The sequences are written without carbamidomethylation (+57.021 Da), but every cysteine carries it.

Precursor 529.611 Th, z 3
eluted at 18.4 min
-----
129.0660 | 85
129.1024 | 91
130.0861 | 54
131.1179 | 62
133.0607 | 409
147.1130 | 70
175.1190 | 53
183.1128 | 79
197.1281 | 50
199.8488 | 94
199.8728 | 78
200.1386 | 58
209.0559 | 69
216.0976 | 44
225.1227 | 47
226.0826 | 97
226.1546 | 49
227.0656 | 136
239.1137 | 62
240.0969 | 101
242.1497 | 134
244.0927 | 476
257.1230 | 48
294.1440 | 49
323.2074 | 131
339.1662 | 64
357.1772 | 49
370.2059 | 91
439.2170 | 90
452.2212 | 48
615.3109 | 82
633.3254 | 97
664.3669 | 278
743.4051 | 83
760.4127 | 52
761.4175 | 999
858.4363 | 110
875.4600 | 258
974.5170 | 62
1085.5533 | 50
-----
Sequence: DQLQQVNPPKYEK
Match confidence: 0.99
Could also be: nothing close
Calculated monoisotopic mass: 1585.8100 Da
Share of listed intensity explained: 70%
Cleavages seen: 8 of 12
Source protein: Myosin heavy chain, muscle isoform X13 (LOC409843, A0A7M7IMM0)
Protein's organism: Apis mellifera
Observed mass: 1585.811 Da
Annotated peaks:
-----
129.0660 | 85 = none
129.1024 | 91 = y1-H2O
130.0861 | 54 = y1-NH3
131.1179 | 62 = none
133.0607 | 409 = none
147.1130 | 70 = y1
175.1190 | 53 = none
183.1128 | 79 = none
197.1281 | 50 = none
199.8488 | 94 = none
199.8728 | 78 = none
200.1386 | 58 = none
209.0559 | 69 = none
216.0976 | 44 = a2
225.1227 | 47 = none
226.0826 | 97 = b2-H2O
226.1546 | 49 = internal-PK
227.0656 | 136 = b2-NH3
239.1137 | 62 = none
240.0969 | 101 = none
242.1497 | 134 = internal-QL
244.0927 | 476 = b2
257.1230 | 48 = internal-QQ
294.1440 | 49 = none
323.2074 | 131 = internal-PPK
339.1662 | 64 = b3-H2O
357.1772 | 49 = b3
370.2059 | 91 = internal-QLQ
439.2170 | 90 = y3
452.2212 | 48 = none
615.3109 | 82 = internal-PPKYE
633.3254 | 97 = none
664.3669 | 278 = y5
743.4051 | 83 = y6-H2O
760.4127 | 52 = none
761.4175 | 999 = y6
858.4363 | 110 = y7-NH3
875.4600 | 258 = y7
974.5170 | 62 = y8
1085.5533 | 50 = y9-NH3
-----

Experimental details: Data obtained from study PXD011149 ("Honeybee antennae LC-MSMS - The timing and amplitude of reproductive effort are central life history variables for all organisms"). Sample source (organism): Apis mellifera. The digestion used trypsin. Which instrument? Q Exactive.